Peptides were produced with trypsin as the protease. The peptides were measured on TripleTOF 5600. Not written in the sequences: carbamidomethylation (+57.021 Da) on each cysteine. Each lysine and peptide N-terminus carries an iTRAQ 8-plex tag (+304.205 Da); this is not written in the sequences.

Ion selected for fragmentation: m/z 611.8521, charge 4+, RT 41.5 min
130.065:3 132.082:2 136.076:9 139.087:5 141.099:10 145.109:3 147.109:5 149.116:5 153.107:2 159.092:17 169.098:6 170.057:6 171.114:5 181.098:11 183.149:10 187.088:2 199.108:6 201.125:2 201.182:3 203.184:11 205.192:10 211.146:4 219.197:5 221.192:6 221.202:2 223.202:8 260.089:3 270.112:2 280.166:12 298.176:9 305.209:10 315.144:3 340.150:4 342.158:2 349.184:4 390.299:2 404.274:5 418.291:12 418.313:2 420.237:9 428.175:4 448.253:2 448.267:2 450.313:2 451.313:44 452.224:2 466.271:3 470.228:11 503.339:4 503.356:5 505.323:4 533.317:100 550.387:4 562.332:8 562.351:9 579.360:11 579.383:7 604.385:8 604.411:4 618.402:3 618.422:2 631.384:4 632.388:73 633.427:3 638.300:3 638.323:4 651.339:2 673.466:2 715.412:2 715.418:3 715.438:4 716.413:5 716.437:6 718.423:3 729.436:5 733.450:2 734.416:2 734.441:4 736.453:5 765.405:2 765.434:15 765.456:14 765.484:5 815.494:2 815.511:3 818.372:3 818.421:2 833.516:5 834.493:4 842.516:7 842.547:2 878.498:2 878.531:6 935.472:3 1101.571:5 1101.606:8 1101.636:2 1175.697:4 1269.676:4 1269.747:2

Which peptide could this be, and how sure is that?
LDVPISGDPAPTVIWQK (prob. 99%)

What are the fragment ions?
159.092 is immonium W, 298.176 is internal-PIS, 305.209 is intact tag, 315.144 is internal-WQ, 390.299 is a1, 418.291 is b1, 451.313 is y1, 505.323 is a2, 533.317 is b2, 562.351 is y2-NH3, 579.360 is y2, 604.385 is a3, 632.388 is b3, 729.436 is b4, 765.456 is y3, 842.516 is b5, 878.531 is y4, 1101.606 is b8, 1175.697 is y7, 1269.676 is b10

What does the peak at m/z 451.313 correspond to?
Peak at m/z 451.313, assigned y1: the last residue (K), charge 1+.